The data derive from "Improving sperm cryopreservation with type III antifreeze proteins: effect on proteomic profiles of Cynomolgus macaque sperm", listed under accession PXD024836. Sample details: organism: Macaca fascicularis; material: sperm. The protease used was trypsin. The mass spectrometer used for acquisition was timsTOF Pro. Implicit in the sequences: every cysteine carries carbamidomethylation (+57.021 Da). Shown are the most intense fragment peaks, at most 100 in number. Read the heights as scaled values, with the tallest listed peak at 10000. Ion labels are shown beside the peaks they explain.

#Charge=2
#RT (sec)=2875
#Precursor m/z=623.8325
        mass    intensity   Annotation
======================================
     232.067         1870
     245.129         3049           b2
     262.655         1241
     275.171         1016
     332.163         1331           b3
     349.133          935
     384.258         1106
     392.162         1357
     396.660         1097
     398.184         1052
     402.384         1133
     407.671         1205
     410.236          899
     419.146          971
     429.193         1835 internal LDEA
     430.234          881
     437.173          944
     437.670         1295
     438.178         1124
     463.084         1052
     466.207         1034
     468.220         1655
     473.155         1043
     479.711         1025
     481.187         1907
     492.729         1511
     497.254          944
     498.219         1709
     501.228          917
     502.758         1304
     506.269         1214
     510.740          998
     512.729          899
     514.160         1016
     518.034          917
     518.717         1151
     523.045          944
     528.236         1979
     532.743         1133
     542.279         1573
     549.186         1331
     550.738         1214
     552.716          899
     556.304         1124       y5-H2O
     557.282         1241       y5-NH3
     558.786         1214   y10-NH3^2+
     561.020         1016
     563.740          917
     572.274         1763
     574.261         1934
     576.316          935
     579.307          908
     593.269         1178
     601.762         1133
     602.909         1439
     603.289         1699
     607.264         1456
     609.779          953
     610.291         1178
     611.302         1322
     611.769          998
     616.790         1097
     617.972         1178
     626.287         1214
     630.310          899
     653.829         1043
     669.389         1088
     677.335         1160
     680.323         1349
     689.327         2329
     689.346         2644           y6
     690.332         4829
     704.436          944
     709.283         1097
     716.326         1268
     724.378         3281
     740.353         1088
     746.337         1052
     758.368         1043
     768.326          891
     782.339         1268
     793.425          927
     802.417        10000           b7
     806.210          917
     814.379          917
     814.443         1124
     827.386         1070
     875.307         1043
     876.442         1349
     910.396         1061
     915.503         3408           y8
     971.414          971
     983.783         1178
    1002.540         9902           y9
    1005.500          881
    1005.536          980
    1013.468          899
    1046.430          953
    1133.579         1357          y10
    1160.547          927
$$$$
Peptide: IMSILDEAINK
Certainty: very strong
Formula: C54H95N13O18S
Theoretical neutral mass: 1245.6639 Da
Error: -10.8 ppm
Explained intensity: 25%
Bonds covered: 5 of 10
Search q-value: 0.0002
Residues the ladder does not order: D6-E7, A8-K11